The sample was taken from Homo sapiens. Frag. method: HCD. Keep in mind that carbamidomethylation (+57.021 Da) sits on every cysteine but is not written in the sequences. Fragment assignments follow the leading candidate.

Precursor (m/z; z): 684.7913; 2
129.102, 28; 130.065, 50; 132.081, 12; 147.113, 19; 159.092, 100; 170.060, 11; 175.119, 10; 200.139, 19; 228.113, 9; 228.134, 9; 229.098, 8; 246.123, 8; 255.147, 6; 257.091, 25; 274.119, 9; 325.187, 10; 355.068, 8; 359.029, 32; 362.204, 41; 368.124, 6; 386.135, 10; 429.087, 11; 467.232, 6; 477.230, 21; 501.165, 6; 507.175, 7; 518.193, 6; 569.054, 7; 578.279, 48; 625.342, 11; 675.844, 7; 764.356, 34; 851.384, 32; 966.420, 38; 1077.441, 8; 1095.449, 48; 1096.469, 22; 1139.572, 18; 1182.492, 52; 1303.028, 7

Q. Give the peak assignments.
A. 159.092 (imm. W), 1182.492 (y11+), 578.279 (y6+), 362.204 (y4+), 966.420 (y9+), 764.356 (y7+), 851.384 (y8+), 129.102 (y1-H2O+), 477.230 (y5+), 147.113 (y1+), 200.139 (y2-H2O+), 386.135 (b3-NH3+), 274.119 (b2+), 246.123 (a2+), 1077.441 (y10-H2O+), 501.165 (b4-NH3+), 518.193 (b4+)

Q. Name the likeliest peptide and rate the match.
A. WSQ(+0.98)DSWTDSGAK
Probability: 0.99
Lower-ranked matches: none in contention

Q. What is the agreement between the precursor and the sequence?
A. The theoretical m/z is 684.7888, which gives an error of +3.7 ppm.